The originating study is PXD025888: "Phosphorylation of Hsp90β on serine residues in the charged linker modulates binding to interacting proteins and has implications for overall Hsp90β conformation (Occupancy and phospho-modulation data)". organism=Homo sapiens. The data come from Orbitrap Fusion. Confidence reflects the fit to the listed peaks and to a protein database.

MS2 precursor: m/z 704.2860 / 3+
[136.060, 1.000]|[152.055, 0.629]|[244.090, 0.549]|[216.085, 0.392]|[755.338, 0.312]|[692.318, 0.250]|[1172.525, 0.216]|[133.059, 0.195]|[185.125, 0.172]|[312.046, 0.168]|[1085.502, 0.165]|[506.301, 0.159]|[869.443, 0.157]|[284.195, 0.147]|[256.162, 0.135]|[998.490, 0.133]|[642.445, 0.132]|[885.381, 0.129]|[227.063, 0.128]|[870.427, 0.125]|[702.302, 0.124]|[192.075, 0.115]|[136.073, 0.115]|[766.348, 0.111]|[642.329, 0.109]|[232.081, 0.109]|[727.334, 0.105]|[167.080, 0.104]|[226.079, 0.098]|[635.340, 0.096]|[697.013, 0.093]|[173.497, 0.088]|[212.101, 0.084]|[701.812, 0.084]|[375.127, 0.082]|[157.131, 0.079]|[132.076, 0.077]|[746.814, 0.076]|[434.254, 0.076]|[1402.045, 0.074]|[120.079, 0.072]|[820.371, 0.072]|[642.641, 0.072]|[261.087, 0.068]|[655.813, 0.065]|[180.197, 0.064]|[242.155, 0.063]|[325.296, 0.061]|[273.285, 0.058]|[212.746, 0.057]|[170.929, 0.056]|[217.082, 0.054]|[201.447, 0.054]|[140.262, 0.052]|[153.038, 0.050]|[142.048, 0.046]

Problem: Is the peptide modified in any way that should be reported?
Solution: Yes - phosphorylation on S6 and a heavy SILAC label on R18.

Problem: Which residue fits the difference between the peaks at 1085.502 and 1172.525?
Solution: The match is serine (S): gap 87.023, residue mass 87.032.

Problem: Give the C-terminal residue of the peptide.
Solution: Residue: arginine (R).

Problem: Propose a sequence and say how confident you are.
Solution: DQMEGS(ph)PNSSESFEHIAR(+10)
P(correct): 99%

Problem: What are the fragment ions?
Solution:
ion	m/z
y1	185.125
y2	256.162
y4	506.301
y5	635.340
y7	869.443
y8	998.490
y9	1085.502
y10	1172.525
y12(2+)	692.318
b2	244.090
b3	375.127
y14-98(2+)	755.338
y16-98(2+)	885.381
b2-18	226.079
b2-17	227.063
Imm-F	120.079

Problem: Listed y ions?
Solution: y1, y2, y4, y5, y7, y8, y9, y10 and y12.

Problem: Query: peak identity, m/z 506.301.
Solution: At m/z 506.301 the ion is y4, which denotes the last 4 residues (HIAR), charge 1+.

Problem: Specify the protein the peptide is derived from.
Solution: Protein PRRC2C (PRRC2C, Q9Y520), residues 774 to 791.

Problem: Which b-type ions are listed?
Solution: b2 and b3.